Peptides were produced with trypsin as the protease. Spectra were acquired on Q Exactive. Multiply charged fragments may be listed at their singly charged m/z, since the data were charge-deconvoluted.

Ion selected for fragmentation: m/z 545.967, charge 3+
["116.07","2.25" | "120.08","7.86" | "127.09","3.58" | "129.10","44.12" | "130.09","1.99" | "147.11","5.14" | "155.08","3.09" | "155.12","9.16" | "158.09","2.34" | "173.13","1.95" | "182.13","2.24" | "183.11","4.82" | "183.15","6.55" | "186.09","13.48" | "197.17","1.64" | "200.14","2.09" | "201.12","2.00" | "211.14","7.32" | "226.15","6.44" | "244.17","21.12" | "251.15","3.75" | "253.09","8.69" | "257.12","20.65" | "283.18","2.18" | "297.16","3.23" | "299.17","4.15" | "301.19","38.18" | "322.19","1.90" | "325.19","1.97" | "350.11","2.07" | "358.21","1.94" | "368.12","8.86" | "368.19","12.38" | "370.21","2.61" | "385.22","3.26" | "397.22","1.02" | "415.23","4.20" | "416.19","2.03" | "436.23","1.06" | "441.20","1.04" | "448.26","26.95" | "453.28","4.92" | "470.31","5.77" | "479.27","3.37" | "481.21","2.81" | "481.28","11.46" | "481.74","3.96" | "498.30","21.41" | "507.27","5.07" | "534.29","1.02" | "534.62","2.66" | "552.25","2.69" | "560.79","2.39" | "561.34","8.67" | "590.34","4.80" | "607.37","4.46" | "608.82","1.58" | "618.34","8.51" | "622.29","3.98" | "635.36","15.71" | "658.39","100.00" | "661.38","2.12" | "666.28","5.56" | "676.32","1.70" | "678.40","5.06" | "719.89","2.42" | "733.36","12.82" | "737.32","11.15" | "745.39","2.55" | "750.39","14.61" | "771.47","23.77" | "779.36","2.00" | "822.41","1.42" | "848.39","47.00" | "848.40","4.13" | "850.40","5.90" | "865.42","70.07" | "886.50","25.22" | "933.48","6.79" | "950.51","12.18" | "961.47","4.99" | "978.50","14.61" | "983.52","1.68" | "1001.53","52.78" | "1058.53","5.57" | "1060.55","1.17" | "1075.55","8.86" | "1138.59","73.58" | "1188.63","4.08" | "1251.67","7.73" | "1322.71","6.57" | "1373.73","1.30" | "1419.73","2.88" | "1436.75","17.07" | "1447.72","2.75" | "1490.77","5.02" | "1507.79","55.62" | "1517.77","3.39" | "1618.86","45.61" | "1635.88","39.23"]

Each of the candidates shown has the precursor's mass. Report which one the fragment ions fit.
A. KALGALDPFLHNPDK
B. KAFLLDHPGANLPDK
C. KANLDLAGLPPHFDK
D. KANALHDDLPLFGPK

Result: D, KANALHDDLPLFGPK. How many b and y ions does each candidate match? 5 for A, 5 for B, 6 for C and 24 for D.

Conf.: 99%
Annotation: 120.08 -> F immonium | 127.09 -> internal GP-CO | 129.10 -> y1-H2O | 130.09 -> y1-NH3 | 147.11 -> y1 | 155.08 -> internal GP | 158.09 -> internal AN-CO | 182.13 -> b2-H2O | 183.11 -> b2-NH3 | 183.15 -> internal LP-CO | 186.09 -> internal AN | 200.14 -> b2 | 211.14 -> internal LP | 226.15 -> y2-H2O | 244.17 -> y2 | 251.15 -> internal LH | 253.09 -> internal HD | 257.12 -> internal ANA | 283.18 -> y3-H2O | 297.16 -> b3-NH3 | 299.17 -> internal NAL | 301.19 -> y3 | 322.19 -> internal ALH | 358.21 -> internal PLF | 368.12 -> internal HDD | 368.19 -> b4-NH3 | 370.21 -> internal ANAL | 385.22 -> b4 | 415.23 -> internal PLFG | 436.23 -> internal NALH | 441.20 -> internal DDLP | 448.26 -> y4 | 470.31 -> a5 | 481.21 -> internal LHDD | 481.28 -> b5-NH3 | 498.30 -> b5 | 560.79 -> y10-H2O++ | 561.34 -> y5 | 607.37 -> a6 | 618.34 -> b6-NH3 | 635.36 -> b6 | 658.39 -> y6 | 733.36 -> b7-NH3 | 745.39 -> b14++ | 750.39 -> b7 | 771.47 -> y7 | 848.39 -> b8-NH3 | 865.42 -> b8 | 886.50 -> y8 | 950.51 -> a9 | 961.47 -> b9-NH3 | 978.50 -> b9 | 983.52 -> y9-H2O | 1001.53 -> y9 | 1058.53 -> b10-NH3 | 1075.55 -> b10 | 1138.59 -> y10 | 1188.63 -> b11 | 1251.67 -> y11 | 1322.71 -> y12 | 1419.73 -> y13-NH3 | 1436.75 -> y13 | 1490.77 -> y14-NH3 | 1507.79 -> y14 | 1635.88 -> parent